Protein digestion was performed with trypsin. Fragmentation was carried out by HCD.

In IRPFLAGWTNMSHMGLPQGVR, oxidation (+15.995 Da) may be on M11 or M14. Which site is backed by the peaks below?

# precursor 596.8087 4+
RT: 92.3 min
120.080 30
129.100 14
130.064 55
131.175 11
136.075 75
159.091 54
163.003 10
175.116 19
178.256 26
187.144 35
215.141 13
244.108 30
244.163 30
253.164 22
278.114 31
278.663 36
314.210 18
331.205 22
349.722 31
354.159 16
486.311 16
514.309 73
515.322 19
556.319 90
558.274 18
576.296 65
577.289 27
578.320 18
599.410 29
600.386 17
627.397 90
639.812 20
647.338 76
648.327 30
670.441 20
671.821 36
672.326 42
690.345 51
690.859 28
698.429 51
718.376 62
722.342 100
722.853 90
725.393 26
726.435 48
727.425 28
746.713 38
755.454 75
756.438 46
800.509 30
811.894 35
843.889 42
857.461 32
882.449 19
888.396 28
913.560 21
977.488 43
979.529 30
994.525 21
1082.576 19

IRPFLAGWTNM[Oxidation]SHMGLPQGVR, modified at M11. M11 accounts for y(8) at 857.461 and y(9) at 994.525, which M14 cannot do.

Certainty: 0.95
Fragment assignments: 175.116 -> y(1) +R; 331.205 -> y(3) +GV; 556.319 -> y(5) +PQ; 278.663 -> y(5)++; 726.435 -> y(7) +GL; 857.461 -> y(8) +M; 994.525 -> y(9) +H; 671.821 -> y(12)++ +NM[Oxidation]S; 722.342 -> y(13)++ +T; 843.889 -> y(15)++ +GW; 514.309 -> b(4); 627.397 -> b(5) +L; 698.429 -> b(6) +A; 349.722 -> b(6)++; 755.454 -> b(7) +G; 977.488 -> y(9)-NH3; 690.345 -> y(13)-CH4SO++; 811.894 -> y(15)-CH4SO++; 253.164 -> b(2)-NH3; 670.441 -> a(6); 244.108 -> internal-GW; 120.080 -> imm. F; 159.091 -> imm. W; 672.326 -> y(12)++ isotope